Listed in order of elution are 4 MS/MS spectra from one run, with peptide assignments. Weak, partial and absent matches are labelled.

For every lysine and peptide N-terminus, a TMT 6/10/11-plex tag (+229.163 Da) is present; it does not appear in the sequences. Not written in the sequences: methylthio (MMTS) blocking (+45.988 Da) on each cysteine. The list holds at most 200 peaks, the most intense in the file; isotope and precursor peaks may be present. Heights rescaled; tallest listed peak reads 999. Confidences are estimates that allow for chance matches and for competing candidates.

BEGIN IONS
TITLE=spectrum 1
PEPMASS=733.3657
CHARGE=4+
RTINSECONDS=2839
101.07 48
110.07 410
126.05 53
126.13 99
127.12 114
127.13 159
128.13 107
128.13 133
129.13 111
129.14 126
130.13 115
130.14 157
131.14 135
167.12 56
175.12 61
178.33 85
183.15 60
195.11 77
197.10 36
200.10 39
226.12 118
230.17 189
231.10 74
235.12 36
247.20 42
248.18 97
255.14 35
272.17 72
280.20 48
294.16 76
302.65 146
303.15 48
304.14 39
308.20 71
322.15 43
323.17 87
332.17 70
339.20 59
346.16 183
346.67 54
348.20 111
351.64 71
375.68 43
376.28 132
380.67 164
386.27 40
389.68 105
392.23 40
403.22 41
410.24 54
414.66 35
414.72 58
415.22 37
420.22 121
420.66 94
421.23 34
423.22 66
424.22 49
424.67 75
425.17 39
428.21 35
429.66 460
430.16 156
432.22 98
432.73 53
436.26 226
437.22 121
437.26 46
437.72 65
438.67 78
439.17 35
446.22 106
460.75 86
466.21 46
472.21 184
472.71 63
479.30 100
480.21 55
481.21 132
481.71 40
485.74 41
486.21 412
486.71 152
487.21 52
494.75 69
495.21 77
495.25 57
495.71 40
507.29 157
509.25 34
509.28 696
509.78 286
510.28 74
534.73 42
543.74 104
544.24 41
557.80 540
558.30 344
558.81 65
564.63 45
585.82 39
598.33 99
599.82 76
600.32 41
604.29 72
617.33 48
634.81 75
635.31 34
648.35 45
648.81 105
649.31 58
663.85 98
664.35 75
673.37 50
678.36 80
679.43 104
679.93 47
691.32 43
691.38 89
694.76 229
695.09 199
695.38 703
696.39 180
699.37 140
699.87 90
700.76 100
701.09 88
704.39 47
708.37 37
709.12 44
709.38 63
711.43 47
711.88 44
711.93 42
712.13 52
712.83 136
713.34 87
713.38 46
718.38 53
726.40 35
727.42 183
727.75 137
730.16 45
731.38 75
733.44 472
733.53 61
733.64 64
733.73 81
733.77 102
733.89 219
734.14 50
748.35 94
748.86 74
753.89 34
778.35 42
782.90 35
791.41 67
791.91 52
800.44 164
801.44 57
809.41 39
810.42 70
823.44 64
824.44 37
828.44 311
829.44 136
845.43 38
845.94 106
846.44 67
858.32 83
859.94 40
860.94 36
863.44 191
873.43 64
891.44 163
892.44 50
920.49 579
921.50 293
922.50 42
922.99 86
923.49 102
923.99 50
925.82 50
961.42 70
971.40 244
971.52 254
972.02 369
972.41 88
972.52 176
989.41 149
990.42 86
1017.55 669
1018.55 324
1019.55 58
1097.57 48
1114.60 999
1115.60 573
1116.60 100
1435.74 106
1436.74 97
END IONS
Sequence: RCS[+79.9663]SSLPPIQAPSHPPPQPPTQPR
Assignment confidence: 98%
PTMs: phosphorylation on S3; Theoretical neutral mass: 2929.4295 Da; Precursor mass error: +1.4 ppm; Observed mass: 2929.434 Da
Peak labels:
* 175.12 = y1 +R
* 272.17 = y2 +P
* 598.33 = y5 +PTQ
* 695.38 = y6 +P
* 348.20 = y6(2+)
* 823.44 = y7 +Q
* 920.49 = y8 +P
* 460.75 = y8(2+)
* 1017.55 = y9 +P
* 509.28 = y9(2+)
* 1114.60 = y10 +P
* 557.80 = y10(2+)
* 1435.74 = y13 +PSH
* 718.38 = y13(2+)
* 753.89 = y14(2+) +A
* 922.99 = y17(2+) +PIQ
* 971.52 = y18(2+) +P
* 386.27 = b1 +R
* 351.64 = b3(2+) +CS[+79.9663]
* 438.67 = b5(2+) +SS
* 989.41 = b6 +L
* 495.21 = b6(2+)
* 543.74 = b7(2+) +P
* 648.81 = b9(2+) +PI
* 712.83 = b10(2+) +Q
* 748.35 = b11(2+) +A
* 255.14 = y2-NH3
* 678.36 = y6-NH3
* 403.22 = y7-H2O(2+)
* 1097.57 = y10-NH3
* 617.33 = y11-H2O(2+)
* 809.41 = y15-NH3(2+)
* 604.29 = b3-H3PO4
* 302.65 = b3-H3PO4(2+)
* 691.32 = b4-H3PO4
* 346.16 = b4-H3PO4(2+)
* 778.35 = b5-H3PO4
* 858.32 = b5-H2O
* 389.68 = b5-H3PO4(2+)
* 429.66 = b5-H2O(2+)
* 891.44 = b6-H3PO4
* 971.40 = b6-H2O
* 446.22 = b6-H3PO4(2+)
* 486.21 = b6-H2O(2+)
* 494.75 = b7-H3PO4(2+)
* 534.73 = b7-H2O(2+)
* 599.82 = b9-H3PO4(2+)
* 663.85 = b10-H3PO4(2+)
* 699.37 = b11-H3PO4(2+)
* 791.41 = b13-H3PO4(2+)
* 859.94 = b14-H3PO4(2+)
* 961.42 = a6
* 167.12 = int PP-CO
* 195.11 = int PP
* 200.10 = int QA
* 226.12 = int PQ
* 235.12 = int HP
* 304.14 = int PSH-H2O
* 308.20 = int LPP
* 322.15 = int PSH
* 323.17 = int PPQ
* 339.20 = int PIQ
* 410.24 = int PIQA
* 420.22 = int PPPQ
* 424.22 = int QPPT
* 436.26 = int PPIQ
* 507.29 = int PPIQA
* 101.07 = imm(Q)
* 110.07 = imm(H)
* 230.17 = intact tag
* 126.13 = tag reporter
* 127.12 = tag reporter
* 127.13 = tag reporter
* 128.13 = tag reporter
* 128.13 = tag reporter
* 129.13 = tag reporter
* 129.14 = tag reporter
* 130.13 = tag reporter
* 130.14 = tag reporter
* 131.14 = tag reporter
* 303.15 = b3-H3PO4(2+) 13C
* 346.67 = b4-H3PO4(2+) 13C
* 421.23 = int PPPQ 13C
* 430.16 = b5-H2O(2+) 13C
* 437.26 = int PPIQ 13C
* 439.17 = b5(2+) 13C
* 486.71 = b6-H2O(2+) 13C
* 487.21 = b6-H2O(2+) 13C2
* 495.25 = b7-H3PO4(2+) 13C
* 495.71 = b6(2+) 13C
* 509.78 = y9(2+) 13C
* 510.28 = y9(2+) 13C2
* 544.24 = b7(2+) 13C
* 558.30 = y10(2+) 13C
* 558.81 = y10(2+) 13C2
* 600.32 = b9-H3PO4(2+) 13C
* 649.31 = b9(2+) 13C
* 664.35 = b10-H3PO4(2+) 13C
* 696.39 = y6 13C
* 699.87 = b11-H3PO4(2+) 13C
* 713.34 = b10(2+) 13C
* 748.86 = b11(2+) 13C
* 791.91 = b13-H3PO4(2+) 13C
* 824.44 = y7 13C
* 892.44 = b6-H3PO4 13C
* 921.50 = y8 13C
* 922.50 = y8 13C2
* 923.49 = y17(2+) 13C
* 923.99 = y17(2+) 13C2
* 972.02 = y18(2+) 13C
* 972.41 = b6-H2O 13C
* 972.52 = y18(2+) 13C2
* 990.42 = b6 13C
* 1018.55 = y9 13C
* 1019.55 = y9 13C2
* 1115.60 = y10 13C
* 1116.60 = y10 13C2
* 1436.74 = y13 13C

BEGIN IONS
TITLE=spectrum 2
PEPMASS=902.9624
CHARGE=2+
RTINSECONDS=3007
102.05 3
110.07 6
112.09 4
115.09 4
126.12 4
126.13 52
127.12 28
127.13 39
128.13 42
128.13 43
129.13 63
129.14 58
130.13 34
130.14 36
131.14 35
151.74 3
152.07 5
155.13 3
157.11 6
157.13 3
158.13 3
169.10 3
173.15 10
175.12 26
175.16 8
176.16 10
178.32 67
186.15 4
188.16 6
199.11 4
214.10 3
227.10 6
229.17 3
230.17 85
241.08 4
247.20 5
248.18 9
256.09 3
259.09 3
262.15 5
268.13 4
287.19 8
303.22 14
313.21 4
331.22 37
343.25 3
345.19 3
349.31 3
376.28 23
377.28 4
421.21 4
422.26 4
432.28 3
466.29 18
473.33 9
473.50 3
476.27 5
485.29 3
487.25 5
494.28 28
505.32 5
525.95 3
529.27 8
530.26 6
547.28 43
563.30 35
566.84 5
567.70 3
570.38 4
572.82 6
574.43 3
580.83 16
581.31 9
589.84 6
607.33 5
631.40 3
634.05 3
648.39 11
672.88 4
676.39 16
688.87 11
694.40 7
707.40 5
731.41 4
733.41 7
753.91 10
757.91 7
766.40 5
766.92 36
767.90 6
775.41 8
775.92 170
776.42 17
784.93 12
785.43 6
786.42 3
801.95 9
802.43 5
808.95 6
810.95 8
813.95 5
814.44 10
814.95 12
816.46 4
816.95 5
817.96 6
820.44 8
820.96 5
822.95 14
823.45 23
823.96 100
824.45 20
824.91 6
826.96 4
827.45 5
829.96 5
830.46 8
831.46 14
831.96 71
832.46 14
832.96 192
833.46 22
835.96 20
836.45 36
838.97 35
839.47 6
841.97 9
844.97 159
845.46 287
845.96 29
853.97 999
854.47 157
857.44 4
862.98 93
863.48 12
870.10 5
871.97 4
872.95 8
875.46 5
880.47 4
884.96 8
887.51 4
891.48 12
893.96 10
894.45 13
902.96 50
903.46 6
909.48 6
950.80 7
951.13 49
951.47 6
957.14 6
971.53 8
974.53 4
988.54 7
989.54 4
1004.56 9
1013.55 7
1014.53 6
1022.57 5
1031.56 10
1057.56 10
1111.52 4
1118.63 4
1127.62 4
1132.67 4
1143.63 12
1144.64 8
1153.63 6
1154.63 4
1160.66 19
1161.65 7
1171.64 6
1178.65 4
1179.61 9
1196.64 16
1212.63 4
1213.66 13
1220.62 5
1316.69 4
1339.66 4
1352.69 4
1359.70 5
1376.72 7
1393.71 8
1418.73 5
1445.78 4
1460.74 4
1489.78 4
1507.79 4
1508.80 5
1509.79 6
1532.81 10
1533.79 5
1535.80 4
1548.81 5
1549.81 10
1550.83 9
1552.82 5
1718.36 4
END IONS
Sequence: TYS[+79.9663]LGSALRPSTSR
Assignment confidence: 95%
PTMs: phosphorylation on S3; Theoretical neutral mass: 1803.9083 Da; Precursor mass error: +1.1 ppm; Observed mass: 1803.910 Da
Peak labels:
* 175.12 = y1 +R
* 262.15 = y2 +S
* 547.28 = y5 +PST
* 816.46 = y7 +LR
* 887.51 = y8 +A
* 974.53 = y9 +S
* 1031.56 = y10 +G
* 572.82 = y11(2+) +L
* 331.22 = b1 +T
* 494.28 = b2 +Y
* 157.11 = y1-H2O
* 345.19 = y3-H2O
* 529.27 = y5-H2O
* 530.26 = y5-NH3
* 1013.55 = y10-H2O
* 1014.53 = y10-NH3
* 1127.62 = y11-NH3
* 1213.66 = y12-H3PO4
* 607.33 = y12-H3PO4(2+)
* 1376.72 = y13-H3PO4
* 688.87 = y13-H3PO4(2+)
* 476.27 = b2-H2O
* 563.30 = b3-H3PO4
* 676.39 = b4-H3PO4
* 733.41 = b5-H3PO4
* 820.44 = b6-H3PO4
* 891.48 = b7-H3PO4
* 1004.56 = b8-H3PO4
* 1160.66 = b9-H3PO4
* 580.83 = b9-H3PO4(2+)
* 672.88 = b11-H3PO4(2+)
* 766.92 = b13-H3PO4(2+)
* 303.22 = a1
* 466.29 = a2
* 853.97 = precursor-H3PO4(2+)
* 893.96 = precursor-H2O(2+)
* 894.45 = precursor-NH3(2+)
* 902.96 = precursor(2+)
* 112.09 = imm(R-NH3)
* 230.17 = intact tag
* 126.12 = tag reporter
* 126.13 = tag reporter
* 127.12 = tag reporter
* 127.13 = tag reporter
* 128.13 = tag reporter
* 128.13 = tag reporter
* 129.13 = tag reporter
* 129.14 = tag reporter
* 130.13 = tag reporter
* 130.14 = tag reporter
* 131.14 = tag reporter
* 854.47 = precursor-H3PO4(2+) 13C
* 903.46 = precursor(2+) 13C

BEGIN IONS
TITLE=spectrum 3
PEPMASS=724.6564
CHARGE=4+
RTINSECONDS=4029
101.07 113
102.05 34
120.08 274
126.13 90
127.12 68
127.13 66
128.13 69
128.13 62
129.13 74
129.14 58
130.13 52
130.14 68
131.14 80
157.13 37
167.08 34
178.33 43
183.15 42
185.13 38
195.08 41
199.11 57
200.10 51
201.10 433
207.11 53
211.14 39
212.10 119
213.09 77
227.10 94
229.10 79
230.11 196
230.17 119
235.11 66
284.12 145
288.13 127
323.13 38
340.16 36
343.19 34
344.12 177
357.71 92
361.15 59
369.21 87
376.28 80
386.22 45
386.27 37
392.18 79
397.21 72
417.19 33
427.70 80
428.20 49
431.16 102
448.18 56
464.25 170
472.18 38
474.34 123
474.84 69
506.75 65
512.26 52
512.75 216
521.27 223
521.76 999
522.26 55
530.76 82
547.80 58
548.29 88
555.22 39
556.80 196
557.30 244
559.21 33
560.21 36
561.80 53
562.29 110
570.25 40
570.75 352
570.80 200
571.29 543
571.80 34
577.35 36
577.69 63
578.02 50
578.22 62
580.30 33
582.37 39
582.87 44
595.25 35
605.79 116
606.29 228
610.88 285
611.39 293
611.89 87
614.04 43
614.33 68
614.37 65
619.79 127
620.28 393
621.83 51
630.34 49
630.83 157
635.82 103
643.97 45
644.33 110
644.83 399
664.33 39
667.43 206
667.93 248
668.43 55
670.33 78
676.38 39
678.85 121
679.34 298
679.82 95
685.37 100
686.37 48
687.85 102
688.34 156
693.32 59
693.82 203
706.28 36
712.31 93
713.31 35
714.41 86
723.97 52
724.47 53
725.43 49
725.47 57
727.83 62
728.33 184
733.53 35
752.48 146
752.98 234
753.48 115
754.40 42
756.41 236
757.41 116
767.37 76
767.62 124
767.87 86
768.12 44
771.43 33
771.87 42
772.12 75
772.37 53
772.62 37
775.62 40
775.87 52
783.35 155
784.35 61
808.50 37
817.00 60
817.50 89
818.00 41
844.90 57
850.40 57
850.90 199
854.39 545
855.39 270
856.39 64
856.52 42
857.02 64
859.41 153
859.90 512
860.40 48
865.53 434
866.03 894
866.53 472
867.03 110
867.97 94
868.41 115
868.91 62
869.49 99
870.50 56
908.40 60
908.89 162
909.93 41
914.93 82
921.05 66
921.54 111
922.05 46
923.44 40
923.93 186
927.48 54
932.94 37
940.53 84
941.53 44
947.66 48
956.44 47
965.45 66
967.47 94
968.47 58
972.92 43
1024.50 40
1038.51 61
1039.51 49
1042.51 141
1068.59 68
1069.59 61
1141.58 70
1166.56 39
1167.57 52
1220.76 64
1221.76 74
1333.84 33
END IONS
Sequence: SVS[+79.9663]EAALAQPEGLLGTDTLKK
Assignment confidence: 80%
Other possibilities: S[+79.9663]VSEAALAQPEGLLGTDTLKK (20%)
The site of the modification is ambiguous.
Observed mass: 2894.596 Da
Peak labels under the best match:
* 376.28 = y1 +K
* 733.53 = y2 +K
* 947.66 = y4 +TL
* 474.34 = y4(2+)
* 582.37 = y6(2+) +TD
* 1220.76 = y7 +G
* 610.88 = y7(2+)
* 1333.84 = y8 +L
* 667.43 = y8(2+)
* 752.48 = y10(2+) +GL
* 817.00 = y11(2+) +E
* 865.53 = y12(2+) +P
* 577.35 = y12(3+)
* 712.31 = b4
* 783.35 = b5 +A
* 854.39 = b6 +A
* 967.47 = b7 +L
* 1038.51 = b8 +A
* 1166.56 = b9 +Q
* 856.52 = y12-H2O(2+)
* 921.05 = y13-NH3(2+)
* 614.33 = b4-H3PO4
* 685.37 = b5-H3PO4
* 756.41 = b6-H3PO4
* 869.49 = b7-H3PO4
* 940.53 = b8-H3PO4
* 1068.59 = b9-H3PO4
* 101.07 = imm(Q)
* 102.05 = imm(E)
* 230.17 = intact tag
* 126.13 = tag reporter
* 127.12 = tag reporter
* 127.13 = tag reporter
* 128.13 = tag reporter
* 128.13 = tag reporter
* 129.13 = tag reporter
* 129.14 = tag reporter
* 130.13 = tag reporter
* 130.14 = tag reporter
* 131.14 = tag reporter
* 474.84 = y4(2+) 13C
* 577.69 = y12(3+) 13C
* 578.02 = y12(3+) 13C2
* 582.87 = y6(2+) 13C
* 611.39 = y7(2+) 13C
* 611.89 = y7(2+) 13C2
* 667.93 = y8(2+) 13C
* 668.43 = y8(2+) 13C2
* 686.37 = b5-H3PO4 13C
* 713.31 = b4 13C
* 752.98 = y10(2+) 13C
* 753.48 = y10(2+) 13C2
* 757.41 = b6-H3PO4 13C
* 784.35 = b5 13C
* 817.50 = y11(2+) 13C
* 818.00 = y11(2+) 13C2
* 855.39 = b6 13C
* 856.39 = b6 13C2
* 857.02 = y12-H2O(2+) 13C
* 866.03 = y12(2+) 13C
* 866.53 = y12(2+) 13C2
* 867.03 = y12(2+) 13C3
* 870.50 = b7-H3PO4 13C
* 921.54 = y13-NH3(2+) 13C
* 922.05 = y13-NH3(2+) 13C2
* 941.53 = b8-H3PO4 13C
* 968.47 = b7 13C
* 1039.51 = b8 13C
* 1069.59 = b9-H3PO4 13C
* 1167.57 = b9 13C
* 1221.76 = y7 13C

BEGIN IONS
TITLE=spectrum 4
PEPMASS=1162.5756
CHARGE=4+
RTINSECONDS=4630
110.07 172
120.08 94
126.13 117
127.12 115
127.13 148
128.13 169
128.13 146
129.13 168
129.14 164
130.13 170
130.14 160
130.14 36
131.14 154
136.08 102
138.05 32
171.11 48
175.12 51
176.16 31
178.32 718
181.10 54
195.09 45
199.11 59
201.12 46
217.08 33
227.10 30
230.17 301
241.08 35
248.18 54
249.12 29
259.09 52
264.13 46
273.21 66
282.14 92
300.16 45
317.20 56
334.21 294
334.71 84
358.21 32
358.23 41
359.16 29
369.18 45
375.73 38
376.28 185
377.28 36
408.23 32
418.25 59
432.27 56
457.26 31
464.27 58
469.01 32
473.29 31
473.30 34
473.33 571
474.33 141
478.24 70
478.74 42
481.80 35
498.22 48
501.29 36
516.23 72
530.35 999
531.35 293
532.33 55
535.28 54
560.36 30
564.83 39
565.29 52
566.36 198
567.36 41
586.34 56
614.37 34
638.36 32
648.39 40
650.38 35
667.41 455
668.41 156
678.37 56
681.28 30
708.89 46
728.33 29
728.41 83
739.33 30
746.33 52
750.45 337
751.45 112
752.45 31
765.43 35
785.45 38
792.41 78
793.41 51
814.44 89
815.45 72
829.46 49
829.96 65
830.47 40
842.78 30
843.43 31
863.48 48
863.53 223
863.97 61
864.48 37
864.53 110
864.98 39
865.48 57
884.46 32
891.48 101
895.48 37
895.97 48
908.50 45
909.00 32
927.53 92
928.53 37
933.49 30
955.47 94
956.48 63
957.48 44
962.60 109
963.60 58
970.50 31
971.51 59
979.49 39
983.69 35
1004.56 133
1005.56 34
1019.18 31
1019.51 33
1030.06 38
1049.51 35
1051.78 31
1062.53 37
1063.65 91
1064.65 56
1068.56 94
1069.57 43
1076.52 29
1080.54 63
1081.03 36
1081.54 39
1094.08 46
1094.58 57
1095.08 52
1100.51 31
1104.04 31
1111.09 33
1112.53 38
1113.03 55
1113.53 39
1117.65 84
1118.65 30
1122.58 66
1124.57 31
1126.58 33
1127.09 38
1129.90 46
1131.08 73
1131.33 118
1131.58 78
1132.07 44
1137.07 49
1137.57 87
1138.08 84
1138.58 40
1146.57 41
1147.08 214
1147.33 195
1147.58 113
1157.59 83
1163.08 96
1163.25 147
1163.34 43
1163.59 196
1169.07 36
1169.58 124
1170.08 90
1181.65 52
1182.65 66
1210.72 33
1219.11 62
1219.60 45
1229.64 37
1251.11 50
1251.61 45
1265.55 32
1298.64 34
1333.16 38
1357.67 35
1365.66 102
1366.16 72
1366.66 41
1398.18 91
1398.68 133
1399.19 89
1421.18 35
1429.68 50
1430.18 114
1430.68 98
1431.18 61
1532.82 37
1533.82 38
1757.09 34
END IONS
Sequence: STM[+15.9949]INYLLGLEDTRY[+79.9663]QLYTGAEPTTSEFTVLM[+15.9949]HGPK
Assignment confidence: 45%
Other possibilities: STM[+15.9949]INYLLGLEDT[+79.9663]RYQLYTGAEPTTSEFTVLM[+15.9949]HGPK (30%); STM[+15.9949]INYLLGLEDTRYQLYT[+79.9663]GAEPTTSEFTVLM[+15.9949]HGPK (10%)
The site of the modification is ambiguous.
Observed mass: 4646.273 Da
Peak labels under the best match:
* 376.28 = y1 +K
* 473.33 = y2 +P
* 530.35 = y3 +G
* 667.41 = y4 +H
* 334.21 = y4(2+)
* 814.44 = y5 +M[+15.9949]
* 927.53 = y6 +L
* 464.27 = y6(2+)
* 317.20 = b1 +S
* 418.25 = b2 +T
* 565.29 = b3 +M[+15.9949]
* 678.37 = b4 +I
* 792.41 = b5 +N
* 955.47 = b6 +Y
* 1068.56 = b7 +L
* 1181.65 = b8 +L
* 1112.53 = b16(2+)
* 1169.07 = b17(2+) +L
* 1429.68 = b22(2+)
* 650.38 = y4-NH3
* 750.45 = y5-CH4SO
* 863.53 = y6-CH4SO
* 432.27 = y6-CH4SO(2+)
* 962.60 = y7-CH4SO
* 1063.65 = y8-CH4SO
* 1210.72 = y9-CH4SO
* 1147.08 = y19-H2O(2+)
* 501.29 = b3-CH4SO
* 614.37 = b4-CH4SO
* 728.41 = b5-CH4SO
* 891.48 = b6-CH4SO
* 1004.56 = b7-CH4SO
* 1117.65 = b8-CH4SO
* 1421.18 = b22-NH3(2+)
* 1146.57 = precursor-CH4SO(4+)
* 171.11 = int LG
* 181.10 = int PT-H2O
* 195.09 = int HG
* 199.11 = int PT
* 201.12 = int TV
* 217.08 = int DT
* 227.10 = int EP
* 249.12 = int FT
* 282.14 = int GLE-H2O
* 300.16 = int GLE
* 359.16 = int TGAE
* 516.23 = int PTTSE
* 110.07 = imm(H)
* 120.08 = imm(F)
* 136.08 = imm(Y)
* 230.17 = intact tag
* 126.13 = tag reporter
* 127.12 = tag reporter
* 127.13 = tag reporter
* 128.13 = tag reporter
* 128.13 = tag reporter
* 129.13 = tag reporter
* 129.14 = tag reporter
* 130.13 = tag reporter
* 130.14 = tag reporter
* 130.14 = tag reporter
* 131.14 = tag reporter
* 334.71 = y4(2+) 13C
* 377.28 = y1 13C
* 474.33 = y2 13C
* 531.35 = y3 13C
* 668.41 = y4 13C
* 751.45 = y5-CH4SO 13C
* 752.45 = y5-CH4SO 13C2
* 793.41 = b5 13C
* 815.45 = y5 13C
* 864.53 = y6-CH4SO 13C
* 928.53 = y6 13C
* 956.48 = b6 13C
* 957.48 = b6 13C2
* 963.60 = y7-CH4SO 13C
* 1005.56 = b7-CH4SO 13C
* 1064.65 = y8-CH4SO 13C
* 1069.57 = b7 13C
* 1113.03 = b16(2+) 13C
* 1113.53 = b16(2+) 13C2
* 1118.65 = b8-CH4SO 13C
* 1147.58 = y19-H2O(2+) 13C
* 1182.65 = b8 13C
* 1430.18 = b22(2+) 13C
* 1430.68 = b22(2+) 13C2
* 1431.18 = b22(2+) 13C3

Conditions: organism=Mus musculus. The study asks how the natural compound Corylin delays aging in mice, using proteome, phosphoproteome and lysine acetylome profiling of quadriceps, kidney and liver from male and female mice. Young, aged, and aged Corylin-treated mice are compared, with samples multiplexed by TMT 10-plex labeling alongside a pooled reference channel. These runs are the phosphoproteome part. Conditions of this sample: strain: C57BL/6J; material: quadriceps muscle; extract: TiO2 phosphopeptide enrichment (acetyl-lysine flow-through); sex: male; mixed groups: young, aged, aged + Corylin, pooled reference. Protein cleavage by trypsin. Mass spectrometer used: Orbitrap Fusion Lumos.